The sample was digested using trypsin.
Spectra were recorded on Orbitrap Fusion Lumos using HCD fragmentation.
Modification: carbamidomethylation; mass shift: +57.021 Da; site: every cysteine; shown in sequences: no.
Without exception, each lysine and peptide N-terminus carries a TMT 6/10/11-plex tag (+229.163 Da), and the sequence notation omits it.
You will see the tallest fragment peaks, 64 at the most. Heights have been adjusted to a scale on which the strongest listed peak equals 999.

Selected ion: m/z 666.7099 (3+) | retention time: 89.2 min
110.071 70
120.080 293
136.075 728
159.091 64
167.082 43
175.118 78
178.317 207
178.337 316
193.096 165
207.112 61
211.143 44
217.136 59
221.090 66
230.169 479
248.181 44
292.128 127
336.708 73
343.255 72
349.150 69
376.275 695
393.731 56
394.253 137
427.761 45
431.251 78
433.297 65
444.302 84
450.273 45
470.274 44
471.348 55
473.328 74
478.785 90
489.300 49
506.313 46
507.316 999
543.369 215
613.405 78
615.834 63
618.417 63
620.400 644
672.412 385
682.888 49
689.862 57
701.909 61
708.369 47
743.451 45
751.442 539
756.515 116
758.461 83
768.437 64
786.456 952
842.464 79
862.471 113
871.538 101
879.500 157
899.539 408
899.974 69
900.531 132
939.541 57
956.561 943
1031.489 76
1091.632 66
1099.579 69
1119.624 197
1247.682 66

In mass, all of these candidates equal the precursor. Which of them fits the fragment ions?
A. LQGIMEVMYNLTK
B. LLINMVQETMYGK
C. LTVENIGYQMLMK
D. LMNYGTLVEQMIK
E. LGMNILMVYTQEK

C.

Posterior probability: 99%
What each peak is: Y immonium 136.08 | int. GY-CO 193.10 | int. GY 221.09 | tag ion 230.17 | int. YQ 292.13 | b1 343.26 | int. GYQ 349.15 | y1 376.28 | b2 444.30 | y2 507.32 | b3 543.37 | y3 620.40 | b4 672.41 | y4 751.44 | a5 758.46 | b5-H2O 768.44 | b5 786.46 | y5-NH3 862.47 | y5 879.50 | b6 899.54 | b7-NH3 939.54 | b7 956.56 | a8 1091.63 | y7 1099.58 | b8 1119.62 | b9 1247.68